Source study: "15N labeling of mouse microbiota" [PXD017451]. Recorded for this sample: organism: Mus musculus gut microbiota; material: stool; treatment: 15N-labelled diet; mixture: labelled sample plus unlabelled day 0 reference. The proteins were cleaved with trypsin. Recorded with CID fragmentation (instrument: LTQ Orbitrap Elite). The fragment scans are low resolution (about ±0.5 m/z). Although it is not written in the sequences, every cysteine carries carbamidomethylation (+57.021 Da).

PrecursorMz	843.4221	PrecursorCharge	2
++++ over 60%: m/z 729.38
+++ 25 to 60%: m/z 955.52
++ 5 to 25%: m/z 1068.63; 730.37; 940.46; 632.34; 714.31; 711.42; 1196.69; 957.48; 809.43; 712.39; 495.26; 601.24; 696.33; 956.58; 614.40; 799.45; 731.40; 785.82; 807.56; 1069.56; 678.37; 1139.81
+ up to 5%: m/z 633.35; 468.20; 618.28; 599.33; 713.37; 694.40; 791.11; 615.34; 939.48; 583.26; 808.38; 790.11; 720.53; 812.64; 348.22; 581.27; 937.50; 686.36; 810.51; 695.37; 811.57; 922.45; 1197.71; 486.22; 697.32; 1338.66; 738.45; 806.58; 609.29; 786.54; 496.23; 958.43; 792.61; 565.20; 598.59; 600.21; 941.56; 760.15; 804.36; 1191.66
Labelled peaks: y3 at 348.22, y4 at 495.26, y5 at 632.34, y6 at 729.38, y8 at 955.52, y9 at 1068.63, y10 at 1139.81, y11 at 1196.69, y13++ at 720.53, b6 at 618.28, b9 at 957.48, b11 at 1191.66, b12 at 1338.66, y5-H2O at 614.40, y8-H2O at 937.50, b6-NH3 at 601.24, b7-NH3 at 714.31, b9-H2O at 939.48, b9-NH3 at 940.46, y6-H2O or y13-H2O++ at 711.42, y4 13C at 496.23, y5 13C at 633.35, y6 13C at 730.37, b9-NH3 13C at 941.56, y8 13C at 956.58, b9 13C at 958.43, y9 13C at 1069.56, y11 13C at 1197.71
Suggested sequence: DMNEGALLLPHFNSK 99%
Formula: C74H116N20O23S
Mass error: +3.2 ppm
Bond coverage: 9 of 14
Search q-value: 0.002
Measured neutral mass: 1684.830 Da
Specificity: one end was not made by the enzyme
Residues the ladder does not order: D1-M2, N3-E4, N13-K15